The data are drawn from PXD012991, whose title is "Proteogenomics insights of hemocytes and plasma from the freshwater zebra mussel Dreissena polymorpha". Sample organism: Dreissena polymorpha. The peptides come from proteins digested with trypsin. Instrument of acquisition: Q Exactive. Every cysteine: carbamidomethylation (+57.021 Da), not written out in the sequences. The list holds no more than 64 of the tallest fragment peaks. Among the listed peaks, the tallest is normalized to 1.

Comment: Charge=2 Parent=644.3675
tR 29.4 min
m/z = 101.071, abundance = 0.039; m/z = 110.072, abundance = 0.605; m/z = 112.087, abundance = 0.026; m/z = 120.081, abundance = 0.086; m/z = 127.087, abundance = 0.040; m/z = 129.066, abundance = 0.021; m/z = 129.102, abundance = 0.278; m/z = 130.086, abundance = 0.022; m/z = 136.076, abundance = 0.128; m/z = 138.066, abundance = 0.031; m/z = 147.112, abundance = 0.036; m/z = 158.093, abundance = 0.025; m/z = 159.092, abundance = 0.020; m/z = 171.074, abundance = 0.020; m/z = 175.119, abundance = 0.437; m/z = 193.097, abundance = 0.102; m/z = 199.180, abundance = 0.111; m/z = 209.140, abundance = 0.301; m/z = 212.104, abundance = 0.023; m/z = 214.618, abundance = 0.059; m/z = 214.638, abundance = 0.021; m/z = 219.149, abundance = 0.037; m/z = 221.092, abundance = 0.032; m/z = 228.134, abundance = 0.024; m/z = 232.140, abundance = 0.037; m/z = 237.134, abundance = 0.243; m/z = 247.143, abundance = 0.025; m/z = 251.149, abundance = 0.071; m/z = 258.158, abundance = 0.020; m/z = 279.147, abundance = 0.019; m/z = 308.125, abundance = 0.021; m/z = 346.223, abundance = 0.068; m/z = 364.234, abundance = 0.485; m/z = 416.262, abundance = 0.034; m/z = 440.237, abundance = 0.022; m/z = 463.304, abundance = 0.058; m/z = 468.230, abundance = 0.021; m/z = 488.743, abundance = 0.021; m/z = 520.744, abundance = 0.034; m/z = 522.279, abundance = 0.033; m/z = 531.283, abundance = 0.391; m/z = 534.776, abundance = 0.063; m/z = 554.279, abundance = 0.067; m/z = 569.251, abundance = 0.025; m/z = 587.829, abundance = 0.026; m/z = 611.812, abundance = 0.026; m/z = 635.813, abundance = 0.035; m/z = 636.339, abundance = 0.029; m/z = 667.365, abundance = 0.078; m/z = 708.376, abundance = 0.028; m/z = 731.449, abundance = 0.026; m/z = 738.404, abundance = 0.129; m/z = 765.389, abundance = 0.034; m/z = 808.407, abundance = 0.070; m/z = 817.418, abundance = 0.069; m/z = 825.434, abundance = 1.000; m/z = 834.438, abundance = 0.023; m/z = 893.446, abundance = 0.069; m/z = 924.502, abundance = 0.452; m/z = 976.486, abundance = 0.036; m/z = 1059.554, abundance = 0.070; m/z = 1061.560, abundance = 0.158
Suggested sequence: LIHVSALNAGHR - 0.99
Mods: none
Molecular formula: C56H94N20O15
Calculated mass: 1286.7208 Da
Precursor mass error: -0.2 ppm
Backbone bonds with an ion: 9 of 11
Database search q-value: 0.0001
Protein match: NADH dehydrogenase [ubiquinone] 1 alpha subcomplex subunit 9, mitochondrial (DPMN_015307, A0A9D4N7I3)
Location: 152-163
Neutral mass: 1286.720 Da
Peak labels: 175.119 -> y1, 440.237 -> y4, 554.279 -> y5, 667.365 -> y6, 738.404 -> y7, 825.434 -> y8, 924.502 -> y9, 1061.560 -> y10, 531.283 -> y10++, 587.829 -> y11++, 364.234 -> b3, 463.304 -> b4, 158.093 -> y1-NH3, 808.407 -> y8-NH3, 522.279 -> y10-H2O++, 346.223 -> b3-H2O, 199.180 -> a2, 101.071 -> int. AG-CO, 129.066 -> int. AG, 209.140 -> int. HV-CO, 228.134 -> int. LN, 237.134 -> int. HV, 251.149 -> int. IH, 110.072 -> imm. H, 112.087 -> imm. R-NH3